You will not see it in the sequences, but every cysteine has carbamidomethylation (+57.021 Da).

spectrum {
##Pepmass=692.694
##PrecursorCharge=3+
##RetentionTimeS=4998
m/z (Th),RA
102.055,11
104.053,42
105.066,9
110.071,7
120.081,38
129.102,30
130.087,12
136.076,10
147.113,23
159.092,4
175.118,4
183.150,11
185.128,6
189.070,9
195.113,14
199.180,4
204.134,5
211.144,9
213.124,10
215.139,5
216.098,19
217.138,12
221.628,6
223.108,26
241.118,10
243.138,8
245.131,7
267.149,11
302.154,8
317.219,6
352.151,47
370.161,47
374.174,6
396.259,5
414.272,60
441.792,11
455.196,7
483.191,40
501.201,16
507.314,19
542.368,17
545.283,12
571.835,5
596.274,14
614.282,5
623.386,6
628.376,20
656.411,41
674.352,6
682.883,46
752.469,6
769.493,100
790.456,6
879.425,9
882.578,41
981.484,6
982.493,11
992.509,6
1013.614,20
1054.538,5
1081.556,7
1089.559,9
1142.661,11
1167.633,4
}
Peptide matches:
#1 N[Deamidated]FNCRQLEMILNKPGLK 60%
#2 NFNCRQ[Deamidated]LEMILNKPGLK 20%
#3 NFN[Deamidated]CRQLEMILNKPGLK 15%
The site of the modification is ambiguous.
Protein match: Aldo-keto reductase family 1 member C4 (AKR1C4, P17516)
Precursor neutral mass: 2075.060 Da
Annotated peaks (top candidate):
y1 147.11
y3 317.22
y4 414.27
y5 542.37
y6 656.41
y7 769.49
y8 882.58
y8++ 441.79
y9 1013.61
y9++ 507.31
y10 1142.66
y10++ 571.84
y11++ 628.38
y1-H2O 129.10
y1-NH3 130.09
y4-H2O 396.26
y7-NH3 752.47
internal MI-CO 217.14
internal MI 245.13
internal LEM 374.17
Imm-E 102.06
Imm-M 104.05
Imm-F 120.08

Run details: Sample species: Homo sapiens. Recorded for this sample: material: liver tissue; method: LC-MS/MS, Q Exactive HF. How were the ions fragmented? By HCD.